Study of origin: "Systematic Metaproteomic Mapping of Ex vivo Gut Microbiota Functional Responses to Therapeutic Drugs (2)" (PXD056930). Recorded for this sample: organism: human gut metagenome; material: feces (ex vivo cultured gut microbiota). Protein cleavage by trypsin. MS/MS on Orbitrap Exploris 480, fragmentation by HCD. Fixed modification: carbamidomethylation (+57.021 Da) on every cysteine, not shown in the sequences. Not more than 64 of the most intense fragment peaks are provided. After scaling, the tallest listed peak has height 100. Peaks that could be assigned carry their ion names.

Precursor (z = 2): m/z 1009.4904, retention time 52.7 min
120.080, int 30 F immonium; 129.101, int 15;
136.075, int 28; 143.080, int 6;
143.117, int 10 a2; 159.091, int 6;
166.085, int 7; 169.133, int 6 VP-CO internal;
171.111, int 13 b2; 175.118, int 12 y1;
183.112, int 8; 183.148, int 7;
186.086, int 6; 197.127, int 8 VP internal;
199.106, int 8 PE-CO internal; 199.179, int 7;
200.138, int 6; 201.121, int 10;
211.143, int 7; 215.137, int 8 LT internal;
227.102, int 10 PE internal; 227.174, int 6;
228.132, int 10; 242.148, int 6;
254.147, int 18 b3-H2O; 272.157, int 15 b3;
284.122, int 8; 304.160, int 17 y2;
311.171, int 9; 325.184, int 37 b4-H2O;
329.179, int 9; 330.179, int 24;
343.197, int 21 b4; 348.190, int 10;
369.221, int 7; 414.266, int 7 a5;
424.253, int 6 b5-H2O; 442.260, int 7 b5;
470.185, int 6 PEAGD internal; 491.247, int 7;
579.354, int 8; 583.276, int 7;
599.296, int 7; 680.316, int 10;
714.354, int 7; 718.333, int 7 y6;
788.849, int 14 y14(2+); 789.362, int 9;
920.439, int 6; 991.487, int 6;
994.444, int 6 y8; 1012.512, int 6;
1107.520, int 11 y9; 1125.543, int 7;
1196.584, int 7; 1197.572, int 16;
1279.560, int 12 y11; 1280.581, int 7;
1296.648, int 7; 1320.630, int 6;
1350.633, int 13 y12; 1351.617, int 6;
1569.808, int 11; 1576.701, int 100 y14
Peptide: GLTAVPEAGDLFEAVEDER
Match confidence: very strong, 99%
Chemical formula: C87H136N22O33; Calculated monoisotopic mass: 2016.9640 Da; Mass error: +1.1 ppm; Intensity explained: 54%; Bonds covered: 11 of 18; Measured neutral mass: 2016.966 Da; Peptide ends: one end was not made by the enzyme